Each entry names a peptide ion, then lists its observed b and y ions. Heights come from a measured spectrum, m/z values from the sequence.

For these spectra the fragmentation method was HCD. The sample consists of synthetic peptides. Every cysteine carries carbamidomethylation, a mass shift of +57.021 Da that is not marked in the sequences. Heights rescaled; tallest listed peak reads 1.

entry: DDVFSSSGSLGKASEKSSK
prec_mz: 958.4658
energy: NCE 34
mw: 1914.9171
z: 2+
x: [147.113, 231.061, 234.145, 321.177, 330.130, 449.272, 477.198, 564.230, 578.314, 633.338, 665.346, 676.854, 720.370, 736.384, 793.905, 843.439, 864.479, 921.500, 1034.584, 1121.616, 1178.638, 1265.670, 1352.702, 1439.734]
ab: [0.15, 0.48, 0.17, 0.46, 1.00, 0.18, 0.21, 0.09, 0.06, 0.08, 0.20, 0.17, 0.11, 0.36, 0.33, 0.11, 0.14, 0.43, 0.18, 0.13, 0.23, 0.23, 0.15, 0.15]
label: ["y1", "b2", "y2", "y3", "b3", "y4", "b4", "b5", "y5", "y13(2+)", "y6", "y14(2+)", "y15(2+)", "y7", "y16(2+)", "y17(2+)", "y8", "y9", "y10", "y11", "y12", "y13", "y14", "y15"]

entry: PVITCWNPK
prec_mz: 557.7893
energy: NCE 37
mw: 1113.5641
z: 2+
x: [147.113, 197.128, 244.166, 310.213, 358.208, 411.260, 544.288, 571.291, 704.318, 805.366, 918.450, 1017.519]
ab: [0.11, 1.00, 0.57, 0.09, 0.32, 0.03, 0.17, 0.02, 0.20, 0.49, 0.59, 0.19]
label: ["y1", "b2", "y2", "b3", "y3", "b4", "y4", "b5", "y5", "y6", "y7", "y8"]

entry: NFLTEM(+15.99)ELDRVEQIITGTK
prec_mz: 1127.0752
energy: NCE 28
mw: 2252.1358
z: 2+
x: [305.182, 406.230, 519.314, 811.380, 1109.482, 1144.668, 1847.921]
ab: [0.50, 1.00, 0.50, 0.50, 0.25, 0.50, 0.25]
label: ["y3", "y4", "y5", "b13(2+)", "b9", "y10", "b15"]

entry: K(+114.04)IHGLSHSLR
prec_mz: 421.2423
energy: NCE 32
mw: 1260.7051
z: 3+
x: [175.119, 247.148, 256.651, 288.203, 300.167, 375.235, 385.219, 453.749, 493.288, 510.291, 512.294, 550.310, 599.326, 712.410, 750.426, 769.432, 906.490, 1019.574]
ab: [0.15, 0.02, 0.13, 0.05, 0.09, 0.42, 0.20, 1.00, 0.03, 0.08, 0.17, 0.01, 0.25, 0.10, 0.02, 0.46, 0.12, 0.02]
label: ["y1", "b3(2+)", "y4(2+)", "y2", "y5(2+)", "y3", "y7(2+)", "y8(2+)", "b3", "y9(2+)", "y4", "b4", "y5", "y6", "b6", "y7", "y8", "y9"]

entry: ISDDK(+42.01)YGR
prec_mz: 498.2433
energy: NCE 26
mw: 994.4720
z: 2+
x: [175.119, 201.123, 232.140, 316.150, 340.672, 395.204, 398.185, 431.177, 441.701, 565.309, 601.283, 680.336, 795.363, 882.395]
ab: [0.02, 0.21, 0.08, 0.02, 0.01, 0.14, 0.03, 0.02, 0.09, 0.12, 0.01, 0.15, 0.60, 1.00]
label: ["y1", "b2", "y2", "b3", "y5(2+)", "y3", "y6(2+)", "b4", "y7(2+)", "y4", "b5", "y5", "y6", "y7"]

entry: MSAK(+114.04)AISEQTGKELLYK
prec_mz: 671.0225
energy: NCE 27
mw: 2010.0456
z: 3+
x: [147.113, 219.080, 310.176, 423.260, 532.255, 536.344, 540.308, 603.292, 604.830, 648.346, 704.888, 716.376, 740.406, 794.904, 850.503, 861.475, 896.994, 940.510, 951.551, 1079.609, 1295.684]
ab: [0.21, 0.16, 0.19, 0.06, 0.16, 0.06, 0.07, 0.21, 0.07, 0.32, 0.28, 0.12, 1.00, 0.09, 0.18, 0.39, 0.56, 0.57, 0.21, 0.08, 0.13]
label: ["y1", "b2", "y2", "y3", "b4", "y4", "y9(2+)", "b5", "y10(2+)", "y11(2+)", "y12(2+)", "b6", "y13(2+)", "b14(2+)", "y7", "y14(2+)", "y15(2+)", "y16(2+)", "y8", "y9", "y11"]

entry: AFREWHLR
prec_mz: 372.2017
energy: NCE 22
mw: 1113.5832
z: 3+
x: [175.119, 213.135, 219.113, 252.632, 288.203, 306.174, 345.672, 370.696, 375.214, 414.201, 425.262, 448.746, 470.743, 504.257, 522.280, 611.341, 690.336, 740.384]
ab: [0.15, 0.32, 0.03, 0.01, 0.74, 0.50, 0.06, 0.02, 0.08, 0.22, 0.57, 0.43, 0.02, 0.48, 1.00, 0.04, 0.14, 0.03]
label: ["y1", "y3(2+)", "b2", "b4(2+)", "y2", "y4(2+)", "b5(2+)", "y5(2+)", "b3", "b6(2+)", "y3", "y6(2+)", "b7(2+)", "b4", "y7(2+)", "y4", "b5", "y5"]

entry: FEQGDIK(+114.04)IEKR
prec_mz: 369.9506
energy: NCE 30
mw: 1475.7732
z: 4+
x: [175.119, 216.632, 273.174, 277.118, 303.214, 339.201, 394.243, 405.177, 432.257, 450.785, 462.198, 508.298, 536.809, 545.341, 577.225, 690.309, 787.478, 900.562, 1015.589]
ab: [0.44, 0.02, 0.16, 0.37, 0.74, 0.03, 0.86, 0.16, 0.83, 0.44, 0.10, 0.35, 0.24, 1.00, 0.12, 0.01, 0.14, 0.01, 0.02]
label: ["y1", "y3(2+)", "y4(2+)", "b2", "y2", "y7(3+)", "y5(2+)", "b3", "y3", "y6(2+)", "b4", "y7(2+)", "y8(2+)", "y4", "b5", "b6", "y5", "y6", "y7"]

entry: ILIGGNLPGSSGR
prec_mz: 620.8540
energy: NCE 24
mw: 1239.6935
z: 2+
x: [227.175, 232.140, 319.172, 340.259, 397.281, 406.204, 451.228, 454.302, 463.226, 507.770, 560.279, 564.312, 568.345, 673.363, 681.429, 787.406, 844.427, 901.449, 1014.533, 1127.617]
ab: [0.80, 0.02, 0.03, 0.11, 0.05, 0.01, 0.01, 0.02, 0.04, 0.79, 1.00, 0.14, 0.11, 0.12, 0.13, 0.07, 0.15, 0.68, 0.43, 0.02]
label: ["b2", "y2", "y3", "b3", "b4", "y4", "y10(2+)", "b5", "y5", "y11(2+)", "y6", "y12(2+)", "b6", "y7", "b7", "y8", "y9", "y10", "y11", "y12"]

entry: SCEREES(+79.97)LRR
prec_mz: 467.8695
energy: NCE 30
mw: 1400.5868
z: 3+
x: [175.119, 222.656, 248.070, 513.248, 577.769, 662.256, 791.299]
ab: [0.62, 1.00, 0.36, 0.15, 0.30, 0.65, 0.22]
label: ["y1", "y3(2+)", "b2", "y7(2+)", "y8(2+)", "b5", "b6"]

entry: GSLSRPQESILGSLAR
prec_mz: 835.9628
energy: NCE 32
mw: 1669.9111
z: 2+
x: [175.119, 246.156, 258.145, 345.177, 359.240, 471.736, 473.272, 501.278, 503.294, 584.820, 585.828, 613.330, 616.378, 656.846, 663.878, 707.394, 726.389, 763.936, 816.494, 855.432, 942.464, 945.536, 1055.548, 1073.595, 1168.632, 1170.648, 1225.654, 1312.686, 1425.770, 1496.807]
ab: [0.39, 0.03, 0.09, 0.04, 0.03, 0.05, 0.06, 0.35, 0.09, 0.06, 0.16, 0.05, 0.09, 0.04, 0.05, 0.07, 0.04, 0.03, 0.29, 0.12, 0.07, 0.09, 0.18, 0.04, 0.15, 1.00, 0.11, 0.12, 0.08, 0.22]
label: ["y1", "y2", "b3", "b4", "y3", "b9(2+)", "y9(2+)", "b5", "y5", "b11(2+)", "y11(2+)", "b12(2+)", "y6", "b13(2+)", "y12(2+)", "y13(2+)", "b7", "y14(2+)", "y8", "b8", "b9", "y9", "b10", "y10", "b11", "y11", "b12", "b13", "b14", "b15"]

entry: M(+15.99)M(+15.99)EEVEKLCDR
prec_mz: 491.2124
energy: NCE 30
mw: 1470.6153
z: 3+
x: [175.119, 282.134, 290.146, 295.078, 346.181, 410.703, 450.177, 460.237, 524.758, 553.163, 563.261, 589.280, 652.232, 662.797, 691.356, 820.398, 919.467]
ab: [0.65, 0.06, 0.05, 0.23, 0.32, 0.22, 0.76, 0.37, 1.00, 0.22, 0.92, 0.82, 0.07, 0.30, 0.36, 0.26, 0.07]
label: ["y1", "y4(2+)", "y2", "b2", "y5(2+)", "y6(2+)", "y3", "y7(2+)", "y8(2+)", "b4", "y4", "y9(2+)", "b5", "y10(2+)", "y5", "y6", "y7"]

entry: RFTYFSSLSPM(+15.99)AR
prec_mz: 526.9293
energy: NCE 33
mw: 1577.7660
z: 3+
x: [175.119, 245.626, 246.156, 289.142, 304.177, 358.182, 393.191, 401.698, 405.224, 490.244, 545.272, 568.288, 577.276, 690.360, 715.356, 777.392, 802.388, 864.424, 889.420, 1002.504, 1089.536]
ab: [0.14, 0.29, 0.05, 0.12, 0.03, 0.05, 0.11, 0.01, 0.16, 0.88, 0.03, 1.00, 0.92, 0.22, 0.42, 0.17, 0.18, 0.13, 0.51, 0.09, 0.03]
label: ["y1", "y4(2+)", "y2", "y5(2+)", "b2", "b5(2+)", "y3", "b6(2+)", "b3", "y4", "b9(2+)", "b4", "y5", "y6", "b5", "y7", "b6", "y8", "b7", "b8", "b9"]

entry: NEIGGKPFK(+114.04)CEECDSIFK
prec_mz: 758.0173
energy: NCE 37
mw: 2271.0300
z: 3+
x: [147.113, 204.136, 244.093, 294.181, 357.177, 407.265, 494.297, 609.324, 715.308, 769.355, 837.369, 898.398, 901.416, 958.438, 1027.440, 1187.471, 1429.609, 1576.677, 1673.730]
ab: [0.38, 0.03, 1.00, 0.66, 0.18, 0.09, 0.24, 0.11, 0.08, 0.21, 0.14, 0.12, 0.07, 0.08, 0.12, 0.28, 0.10, 0.05, 0.11]
label: ["y1", "y3(2+)", "b2", "y2", "b3", "y3", "y4", "y5", "y10(2+)", "y6", "y12(2+)", "y7", "y13(2+)", "y15(2+)", "y8", "y9", "y10", "y11", "y12"]